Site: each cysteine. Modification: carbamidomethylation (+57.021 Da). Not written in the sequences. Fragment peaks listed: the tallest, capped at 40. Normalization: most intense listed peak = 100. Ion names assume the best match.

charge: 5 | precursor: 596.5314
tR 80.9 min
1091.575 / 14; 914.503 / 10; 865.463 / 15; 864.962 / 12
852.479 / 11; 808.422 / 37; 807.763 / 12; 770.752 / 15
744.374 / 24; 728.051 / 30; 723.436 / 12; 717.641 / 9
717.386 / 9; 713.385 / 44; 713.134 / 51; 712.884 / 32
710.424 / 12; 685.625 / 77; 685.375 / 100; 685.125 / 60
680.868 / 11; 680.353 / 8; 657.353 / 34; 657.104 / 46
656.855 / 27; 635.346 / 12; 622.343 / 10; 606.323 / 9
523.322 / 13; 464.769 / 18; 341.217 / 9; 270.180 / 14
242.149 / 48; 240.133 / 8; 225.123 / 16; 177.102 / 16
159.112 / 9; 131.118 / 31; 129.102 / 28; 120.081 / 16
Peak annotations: 464.77 -> y(7)^2, 622.34 -> y(10)^2 +VSE, 744.37 -> y(12)^2 +ED, 808.42 -> y(13)^2 +K, 864.96 -> y(14)^2 +I, 914.50 -> y(15)^2 +V, 1091.58 -> y(18)^2 +PEQ, 728.05 -> y(18)^3, 770.75 -> y(19)^3 +K, 242.15 -> b(2) +LQ, 225.12 -> b(2)-NH3, 523.32 -> b(5)-H2O, 341.22 -> internal QVI, 865.46 -> y(14)^2 M+1
Leading candidate: LQLSVQKPEQVIKEDVSELRNELQR
ID confidence: 0.90
Lower-ranked matches: none found
PTMs: none | Explained intensity: 28% | Cleavages seen: 9 of 24 | Protein: Mediator of RNA polymerase II transcription subunit 28 (MED28, Q9H204) | Position in protein: 100-124 | Observed mass: 2977.621 Da | Order not fixed by the main ion series: L1-Q2, L3-Q6, P8-Q10, E14-D15, V16-E18, L19-R25

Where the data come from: The biological material was derived from Homo sapiens. Proteolysis: trypsin. The fragments were produced by HCD.